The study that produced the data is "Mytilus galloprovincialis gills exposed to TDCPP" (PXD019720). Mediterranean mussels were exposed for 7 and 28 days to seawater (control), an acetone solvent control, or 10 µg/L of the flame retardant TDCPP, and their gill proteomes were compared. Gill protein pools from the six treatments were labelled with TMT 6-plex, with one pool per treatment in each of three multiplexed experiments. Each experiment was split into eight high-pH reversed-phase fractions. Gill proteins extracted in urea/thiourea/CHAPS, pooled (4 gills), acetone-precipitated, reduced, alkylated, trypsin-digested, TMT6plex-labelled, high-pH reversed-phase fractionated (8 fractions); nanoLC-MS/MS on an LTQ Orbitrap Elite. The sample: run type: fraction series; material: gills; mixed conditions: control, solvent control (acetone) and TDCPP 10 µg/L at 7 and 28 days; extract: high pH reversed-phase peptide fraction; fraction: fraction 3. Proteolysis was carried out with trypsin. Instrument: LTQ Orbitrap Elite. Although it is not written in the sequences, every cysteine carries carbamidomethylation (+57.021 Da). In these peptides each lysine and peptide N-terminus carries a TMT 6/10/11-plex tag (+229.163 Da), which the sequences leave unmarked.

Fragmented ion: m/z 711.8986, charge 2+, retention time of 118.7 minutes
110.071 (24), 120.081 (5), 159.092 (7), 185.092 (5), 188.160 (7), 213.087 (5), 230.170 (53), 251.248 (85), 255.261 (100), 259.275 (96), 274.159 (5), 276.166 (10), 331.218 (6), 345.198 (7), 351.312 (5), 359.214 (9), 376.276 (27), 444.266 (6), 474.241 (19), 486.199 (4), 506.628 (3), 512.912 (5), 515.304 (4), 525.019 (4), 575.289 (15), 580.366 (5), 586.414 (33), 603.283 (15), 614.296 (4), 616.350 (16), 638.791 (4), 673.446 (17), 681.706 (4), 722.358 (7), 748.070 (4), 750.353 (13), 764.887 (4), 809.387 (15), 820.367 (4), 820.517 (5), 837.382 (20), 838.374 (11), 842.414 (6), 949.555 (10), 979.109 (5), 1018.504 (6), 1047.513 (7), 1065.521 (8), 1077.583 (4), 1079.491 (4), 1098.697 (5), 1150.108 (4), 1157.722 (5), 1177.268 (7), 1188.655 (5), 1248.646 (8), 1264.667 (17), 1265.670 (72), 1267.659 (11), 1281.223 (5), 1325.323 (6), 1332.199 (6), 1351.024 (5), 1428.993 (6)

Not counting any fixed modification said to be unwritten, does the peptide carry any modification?
None.

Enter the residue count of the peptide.
8 residues long.

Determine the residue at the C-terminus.
Lysine [K].

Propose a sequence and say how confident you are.
1. EDEFSPLK: 0.99

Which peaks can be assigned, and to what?
120.081 imm F | 230.170 tag ion | 331.218 a1+ | 359.214 b1+ | 376.276 y1+ | 474.241 b2+ | 575.289 a3+ | 586.414 y3+ | 603.283 b3+ | 673.446 y4+ | 722.358 a4+ | 750.353 b4+ | 809.387 a5+ | 820.517 y5+ | 837.382 b5+ | 949.555 y6+ | 1047.513 b7+